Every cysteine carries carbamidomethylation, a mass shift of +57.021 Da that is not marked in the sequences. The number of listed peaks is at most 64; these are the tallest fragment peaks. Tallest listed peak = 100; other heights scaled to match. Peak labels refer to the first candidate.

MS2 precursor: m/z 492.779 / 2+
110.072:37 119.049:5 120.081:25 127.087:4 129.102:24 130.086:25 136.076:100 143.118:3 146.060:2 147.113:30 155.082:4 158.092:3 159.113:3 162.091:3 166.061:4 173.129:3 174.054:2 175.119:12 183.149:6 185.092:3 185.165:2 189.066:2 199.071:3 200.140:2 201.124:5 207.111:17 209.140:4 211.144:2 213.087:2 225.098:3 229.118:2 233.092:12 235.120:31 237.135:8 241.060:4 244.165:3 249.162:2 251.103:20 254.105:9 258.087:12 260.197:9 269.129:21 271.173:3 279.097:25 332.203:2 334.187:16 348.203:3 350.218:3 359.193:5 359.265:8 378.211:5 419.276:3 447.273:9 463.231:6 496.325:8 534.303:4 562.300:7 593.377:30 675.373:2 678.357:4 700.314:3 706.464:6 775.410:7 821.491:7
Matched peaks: y1 +K = 147.113, y2 +I = 260.197, y3 +V = 359.265, y4 +H = 496.325, y5 +P = 593.377, y6 +L = 706.464, y7 +D = 821.491, b2 +YD = 279.097, y1-18 = 129.102, y1-17 = 130.086, a2 = 251.103, internal LP-28 = 183.149, internal DL-28 = 201.124, internal HV-28 = 209.140, internal LP = 211.144, internal DL = 229.118, internal PH = 235.120, internal HV = 237.135, internal PHV = 334.187, internal LPH = 348.203, internal HVI = 350.218, internal LPHV = 447.273, internal DLPH = 463.231, imm(H) = 110.072, imm(Y) = 136.076
Best hit: YDLPHVIK (99%)
PTMs: none; Formula: C47H73N11O12; Cleavages seen: 7 of 7; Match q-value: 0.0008; Precursor neutral mass: 983.543 Da; Order taken from the database: none

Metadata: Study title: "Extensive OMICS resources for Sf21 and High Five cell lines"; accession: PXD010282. The study's record names Spodoptera frugiperda and Trichoplusia ni. Proteogenomic resource study building genome assemblies and gene predictions for the insect cell lines Sf21 (Spodoptera frugiperda) and High Five (Trichoplusia ni). Deep proteomes of each cell line were acquired to validate predicted genes; there is no experimental treatment. The sample: strain: Sf21; material: cells; extract: tryptic peptides, high pH reversed-phase prefractionated; method: MaxQuant Andromeda peak list, HCD FTMS. The digest was prepared with trypsin. Fragment m/z values are singly charged equivalents where a charge could be assigned, and as recorded otherwise.